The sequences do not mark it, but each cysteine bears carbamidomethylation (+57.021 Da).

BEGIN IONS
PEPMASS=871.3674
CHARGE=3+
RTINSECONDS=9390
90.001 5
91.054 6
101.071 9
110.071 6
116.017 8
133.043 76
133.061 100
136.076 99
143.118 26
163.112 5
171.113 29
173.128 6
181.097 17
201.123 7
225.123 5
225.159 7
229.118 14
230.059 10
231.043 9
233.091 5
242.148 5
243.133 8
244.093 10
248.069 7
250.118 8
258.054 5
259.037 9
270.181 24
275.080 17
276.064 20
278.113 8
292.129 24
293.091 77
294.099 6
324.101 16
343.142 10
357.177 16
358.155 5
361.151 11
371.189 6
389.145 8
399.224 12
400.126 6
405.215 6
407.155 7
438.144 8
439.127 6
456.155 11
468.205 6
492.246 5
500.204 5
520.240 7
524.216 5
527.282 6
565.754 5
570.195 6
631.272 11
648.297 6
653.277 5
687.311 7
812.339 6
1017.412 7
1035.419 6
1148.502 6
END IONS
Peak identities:
* 133.061 = y1 +N
* 293.091 = y2 +C
* 456.155 = y3 +Y
* 570.195 = y4 +N
* 171.113 = b2 +GI
* 270.181 = b3 +V
* 399.224 = b4 +E
* 527.282 = b5 +Q
* 687.311 = b6 +C
* 1035.419 = b9 +CTS
* 1148.502 = b10 +I
* 275.080 = y2-H2O
* 276.064 = y2-NH3
* 438.144 = y3-H2O
* 439.127 = y3-NH3
* 1017.412 = b9-H2O
* 143.118 = a2
* 173.128 = internal SI-CO
* 201.123 = internal SI
* 225.123 = internal LE-H2O
* 229.118 = internal VE
* 230.059 = internal CS-H2O
* 242.148 = internal QL
* 243.133 = internal LE
* 244.093 = internal EN
* 248.069 = internal CS
* 250.118 = internal NY-CO
* 278.113 = internal NY
* 292.129 = internal YQ
* 324.101 = internal YC
* 343.142 = internal SIC-H2O
* 357.177 = internal VEQ
* 361.151 = internal SIC
* 371.189 = internal QLE
* 389.145 = internal ENY-H2O
* 405.215 = internal LYQ
* 407.155 = internal ENY
* 492.246 = internal SLYQ
* 520.240 = internal LENY
* 524.216 = internal CSLY
* 101.071 = Imm-Q
* 133.043 = Imm-C(cam)
* 136.076 = Imm-Y
Peptide: GIVEQCCTSICSLYQLENYCN at M+1, 85%; or GIVEQCCTSICSLYQ[+0.9840]LENYCN, 5%
The extra dalton could be deamidation or an isotope peak.
Monoisotopic mass: 2610.0859 Da | Bonds covered: 11 of 20 | Source protein: Insulin (INS, P01308) | Observed mass: 2611.080 Da (M+1 peak) | Order taken from the database: G1-I2, C7-S9, C11-E17

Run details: The sample was prepared from Homo sapiens. Fragmentation | HCD.